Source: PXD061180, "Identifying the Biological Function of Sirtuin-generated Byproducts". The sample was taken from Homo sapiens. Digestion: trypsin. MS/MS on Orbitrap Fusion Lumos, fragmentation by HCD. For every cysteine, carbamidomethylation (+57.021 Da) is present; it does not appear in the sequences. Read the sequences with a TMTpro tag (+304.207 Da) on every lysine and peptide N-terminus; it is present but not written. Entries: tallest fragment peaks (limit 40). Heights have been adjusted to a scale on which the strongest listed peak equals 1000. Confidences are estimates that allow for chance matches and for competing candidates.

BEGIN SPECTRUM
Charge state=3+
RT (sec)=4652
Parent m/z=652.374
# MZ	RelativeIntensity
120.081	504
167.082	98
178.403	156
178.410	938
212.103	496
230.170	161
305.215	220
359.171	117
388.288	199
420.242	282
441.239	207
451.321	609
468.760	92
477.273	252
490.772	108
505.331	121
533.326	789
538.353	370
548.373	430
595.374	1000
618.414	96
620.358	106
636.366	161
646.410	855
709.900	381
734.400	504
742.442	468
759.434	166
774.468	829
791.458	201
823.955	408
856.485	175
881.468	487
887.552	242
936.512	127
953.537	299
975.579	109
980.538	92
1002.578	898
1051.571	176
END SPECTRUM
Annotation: y1 +K at 451.321 | y2 +S at 538.353 | y3 +G at 595.374 | y4 +F at 742.442 | y5 +N at 856.485 | y6 +P at 953.537 | y6++ at 477.273 | b1 +D at 420.242 | b2 +L at 533.326 | b3 +L at 646.410 | b4 +Q at 774.468 | b5 +I at 887.552 | b6 +D at 1002.578 | y6-NH3 at 936.512 | y6-NH3++ at 468.760 | y11-H2O++ at 759.434 | a2 at 505.331 | a3 at 618.414 | int. PN at 212.103 | int. PNF at 359.171 | Imm-F at 120.081 | whole tag at 305.215
Best match: DLLQIDPNFGSK
Confidence: 0.99
PTMs: only the fixed ones
Molecular formula: C76[13C]14H145N17[15N]4O26
Monoisotopic mass: 1954.1021 Da
Cleavages seen: 11 of 11
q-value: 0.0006
Protein: Amino acid transporter heavy chain SLC3A2 (SLC3A2, P08195)
Position in protein: 276-287
Protein's organism: Homo sapiens
Observed mass: 1954.100 Da